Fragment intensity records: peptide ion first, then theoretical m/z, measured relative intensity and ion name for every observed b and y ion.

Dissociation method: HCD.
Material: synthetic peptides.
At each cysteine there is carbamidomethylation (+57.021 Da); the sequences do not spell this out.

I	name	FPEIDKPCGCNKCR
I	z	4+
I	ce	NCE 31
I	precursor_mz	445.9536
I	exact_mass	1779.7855
#Product m/z  Relative intensity  assignment
175.119  140  y1
232.126  23  y3++
245.128  87  b2
289.147  17  y4++
335.150  193  y2
351.146  103  y8+++
374.171  18  b3
393.844  116  y9+++
397.673  48  y6++
432.186  113  y10+++
463.245  94  y3
469.881  224  y11+++
477.689  184  y7++
512.895  196  y12+++
526.215  999  y8++
545.246  642  y13+++
577.287  76  y4
590.263  357  y9++
602.282  26  b5
647.776  556  y10++
704.318  385  y11++
737.318  42  y5
768.839  334  y12++
794.340  132  y6
954.370  69  y7
1051.423  255  y8

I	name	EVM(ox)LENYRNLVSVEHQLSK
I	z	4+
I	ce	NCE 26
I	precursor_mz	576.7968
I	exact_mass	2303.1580
#Product m/z  Relative intensity  assignment
147.113  44  y1
229.118  56  b2
234.145  38  y2
306.677  42  y5++
347.229  9  y3
371.198  16  y6++
376.154  16  b3
464.248  124  y8++
470.600  37  y12+++
475.287  16  y4
513.783  77  y9++
524.955  92  y13+++
562.969  320  y14+++
570.325  24  y10++
605.983  687  y15+++
612.346  95  y5
627.346  17  y11++
643.678  999  y16+++
692.690  482  y17+++
725.712  15  y18+++
741.389  115  y6
786.928  16  y13++
840.457  42  y7
843.950  29  y14++
908.471  58  y15++
927.489  226  y8
965.013  15  y16++
1026.558  30  y9

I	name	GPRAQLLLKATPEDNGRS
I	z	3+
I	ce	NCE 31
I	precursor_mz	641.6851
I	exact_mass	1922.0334
#Product m/z  Relative intensity  assignment
106.050  19  y1
155.081  61  b2
311.183  13  b3
312.185  58  b6++
319.172  16  y3
368.727  87  b7++
387.672  227  y7++
425.269  24  b8++
433.215  189  y4
438.196  61  y8++
489.316  28  b9++
510.278  46  b5
524.835  451  b10++
537.762  156  y10++
548.242  90  y5
575.359  379  b11++
594.304  45  y11++
623.362  201  b6
677.285  50  y6
736.446  414  b7
745.920  66  b14++
774.338  999  y7
849.531  652  b8
875.385  346  y8
946.422  430  y9
977.625  72  b9
1048.663  14  b10
1074.517  94  y10
1149.710  25  b11
1187.601  30  y11

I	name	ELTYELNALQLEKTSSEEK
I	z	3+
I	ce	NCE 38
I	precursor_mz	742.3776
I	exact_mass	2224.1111
#Product m/z  Relative intensity  assignment
147.113  433  y1
243.134  999  b2
276.155  543  y2
344.182  208  b3
405.198  117  y3
492.230  327  y4
507.245  42  b4
525.769  80  y9++
579.262  529  y5
589.799  101  y10++
646.341  300  y11++
680.310  901  y6
681.859  218  y12++
738.881  248  y13++
795.423  188  y14++
808.405  792  y7
859.944  157  y15++
937.447  853  y8
941.476  84  y16++
992.000  52  y17++
1050.531  920  y9
1178.590  542  y10
1291.674  436  y11
1362.711  195  y12
1476.754  114  y13
1589.838  30  y14

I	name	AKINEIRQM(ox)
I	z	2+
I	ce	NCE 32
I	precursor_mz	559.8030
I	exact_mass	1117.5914
#Product m/z  Relative intensity  assignment
166.053  196  y1
200.139  842  b2
313.223  358  b3
427.266  32  b4
450.213  154  y3
477.280  14  b8++
524.284  237  y8++
556.309  34  b5
563.297  304  y4
669.393  31  b6
692.340  253  y5
806.383  975  y6
825.494  48  b7
919.467  999  y7

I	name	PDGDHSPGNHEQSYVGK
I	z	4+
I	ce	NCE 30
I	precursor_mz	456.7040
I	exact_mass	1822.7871
#Product m/z  Relative intensity  assignment
147.113  516  y1
204.134  543  y2
213.087  252  b2
261.601  829  b5++
303.203  221  y3
305.117  412  b6++
381.820  145  b11+++
385.135  202  b4
405.863  270  y11+++
474.233  122  y8++
522.194  294  b5
553.298  247  y5
559.765  160  y10++
576.252  287  y16+++
608.291  999  y11++
651.807  126  y12++
679.771  135  b13++
681.357  153  y6
810.399  209  y7